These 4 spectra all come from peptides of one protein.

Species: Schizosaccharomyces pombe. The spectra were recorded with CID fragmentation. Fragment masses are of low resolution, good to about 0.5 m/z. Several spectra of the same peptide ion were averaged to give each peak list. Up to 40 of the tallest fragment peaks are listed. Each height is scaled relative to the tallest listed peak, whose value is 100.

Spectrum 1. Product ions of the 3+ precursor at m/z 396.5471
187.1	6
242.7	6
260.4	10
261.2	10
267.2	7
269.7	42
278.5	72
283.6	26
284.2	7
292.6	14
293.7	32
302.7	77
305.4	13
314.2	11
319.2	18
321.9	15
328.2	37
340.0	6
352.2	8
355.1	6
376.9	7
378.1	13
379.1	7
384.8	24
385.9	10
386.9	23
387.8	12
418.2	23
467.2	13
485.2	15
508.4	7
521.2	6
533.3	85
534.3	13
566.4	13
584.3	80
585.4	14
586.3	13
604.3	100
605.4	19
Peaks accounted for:
267.2 → y5++
283.6 → b6-H2O++
292.6 → b6++
302.7 → y6++
314.2 → y3-NH3+
319.2 → b7-H2O++
328.2 → b7++
352.2 → y7++
418.2 → y4+
467.2 → b5-H2O+
485.2 → b5+
508.4 → y10++
521.2 → b11++
533.3 → y5+
534.3 → y5+ isotope
584.3 → b6+
585.4 → b6+ isotope
604.3 → y6+
605.4 → y6+ isotope
Suggested sequence: DGKPSVADSAIK
Confidence: very strong

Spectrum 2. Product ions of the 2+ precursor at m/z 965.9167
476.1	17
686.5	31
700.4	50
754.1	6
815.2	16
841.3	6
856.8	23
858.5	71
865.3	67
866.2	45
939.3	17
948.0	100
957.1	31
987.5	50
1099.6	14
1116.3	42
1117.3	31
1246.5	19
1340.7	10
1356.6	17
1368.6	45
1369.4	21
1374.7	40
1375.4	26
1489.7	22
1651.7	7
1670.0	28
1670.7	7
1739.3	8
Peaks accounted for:
476.1 → y4+
686.5 → b6+
700.4 → y6+
815.2 → b7+
841.3 → y8-NH3+
858.5 → y8+
957.1 → p-H2O++
987.5 → y9+
1099.6 → y10-NH3+
1116.3 → y10+
1117.3 → y10+ isotope
1340.7 → a12+
1356.6 → y12-H2O+
1368.6 → b12+
1369.4 → b12+ isotope
1374.7 → y12+
1489.7 → y13+
1651.7 → b15-H2O+
1670.0 → b15+
Suggested sequence: ALQEDEEEEGTHSDVSR
Confidence: very strong

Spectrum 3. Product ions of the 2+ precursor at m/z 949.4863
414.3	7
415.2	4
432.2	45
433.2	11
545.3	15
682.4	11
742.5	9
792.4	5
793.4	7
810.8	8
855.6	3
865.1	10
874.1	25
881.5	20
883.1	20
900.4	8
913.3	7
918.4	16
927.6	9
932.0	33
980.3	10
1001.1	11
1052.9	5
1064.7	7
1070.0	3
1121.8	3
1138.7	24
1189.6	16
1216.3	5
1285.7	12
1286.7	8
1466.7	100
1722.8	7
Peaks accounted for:
414.3 → y4-H2O+
432.2 → y4+
433.2 → y4+ isotope
545.3 → y5+
682.4 → y6+
742.5 → b7-H2O+
792.4 → y7-H2O+
793.4 → y7-NH3+
874.1 → b17-H2O++
881.5 → y8+
883.1 → b17++
900.4 → b9-H2O+
918.4 → b9+
980.3 → y9+
1064.7 → y10-NH3+
1121.8 → y11-NH3+
1138.7 → y11+
1285.7 → y12+
1286.7 → y12+ isotope
1466.7 → b14+
Suggested sequence: EATVVLFGTVAQHLPSND
Confidence: very strong

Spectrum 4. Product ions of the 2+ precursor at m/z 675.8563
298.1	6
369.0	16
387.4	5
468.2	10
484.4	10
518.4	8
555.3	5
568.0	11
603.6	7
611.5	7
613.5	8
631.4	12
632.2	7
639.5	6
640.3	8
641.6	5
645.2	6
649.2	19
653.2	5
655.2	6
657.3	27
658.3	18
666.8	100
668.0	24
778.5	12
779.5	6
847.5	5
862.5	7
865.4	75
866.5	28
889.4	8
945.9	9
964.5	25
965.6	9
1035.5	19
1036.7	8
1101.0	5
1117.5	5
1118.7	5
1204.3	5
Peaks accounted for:
298.1 → b3-H2O+
369.0 → b4-H2O+
387.4 → b4+
468.2 → b5-H2O+
484.4 → y4+
518.4 → y9++
555.3 → b6-H2O+
568.0 → y10++
611.5 → y11++
613.5 → y5-H2O+
631.4 → y5+
666.8 → p-H2O++
778.5 → y6+
779.5 → y6+ isotope
847.5 → y7-H2O+
865.4 → y7+
866.5 → y7+ isotope
964.5 → y8+
965.6 → y8+ isotope
1035.5 → y9+
1036.7 → y9+ isotope
1117.5 → b10+
Suggested sequence: ESVAVSFFHISK
Confidence: very strong

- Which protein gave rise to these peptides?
  eIF-2-alpha kinase activator gcn1 (gcn1, Q10105).